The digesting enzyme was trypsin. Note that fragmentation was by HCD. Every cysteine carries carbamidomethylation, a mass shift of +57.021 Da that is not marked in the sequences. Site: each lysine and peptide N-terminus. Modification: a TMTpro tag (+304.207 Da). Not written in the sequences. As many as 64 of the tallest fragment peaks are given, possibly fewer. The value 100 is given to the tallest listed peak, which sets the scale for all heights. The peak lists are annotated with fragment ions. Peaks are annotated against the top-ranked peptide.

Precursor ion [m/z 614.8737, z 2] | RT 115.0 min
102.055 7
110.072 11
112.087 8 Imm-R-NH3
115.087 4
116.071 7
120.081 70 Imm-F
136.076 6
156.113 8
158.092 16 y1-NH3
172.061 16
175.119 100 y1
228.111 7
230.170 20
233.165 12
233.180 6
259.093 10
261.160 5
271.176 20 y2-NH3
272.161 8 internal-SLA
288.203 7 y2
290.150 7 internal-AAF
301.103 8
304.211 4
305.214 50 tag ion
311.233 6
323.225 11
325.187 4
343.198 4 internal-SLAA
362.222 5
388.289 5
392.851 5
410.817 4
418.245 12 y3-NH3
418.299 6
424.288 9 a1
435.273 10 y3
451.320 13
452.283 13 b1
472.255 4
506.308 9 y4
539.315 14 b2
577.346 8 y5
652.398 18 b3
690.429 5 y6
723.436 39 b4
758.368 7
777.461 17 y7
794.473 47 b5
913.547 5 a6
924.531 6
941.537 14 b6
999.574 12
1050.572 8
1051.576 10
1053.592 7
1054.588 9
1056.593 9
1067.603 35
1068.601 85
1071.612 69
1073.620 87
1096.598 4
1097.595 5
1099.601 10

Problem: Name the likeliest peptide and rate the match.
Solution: FSLAAFLR
Estimated probability: 0.99
Competing matches: none in contention

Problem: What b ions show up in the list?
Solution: b1, b2, b3, b4, b5 and b6.

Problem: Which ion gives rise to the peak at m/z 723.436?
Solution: m/z 723.436 is b4: the first 4 residues (FSLA), charge 1+.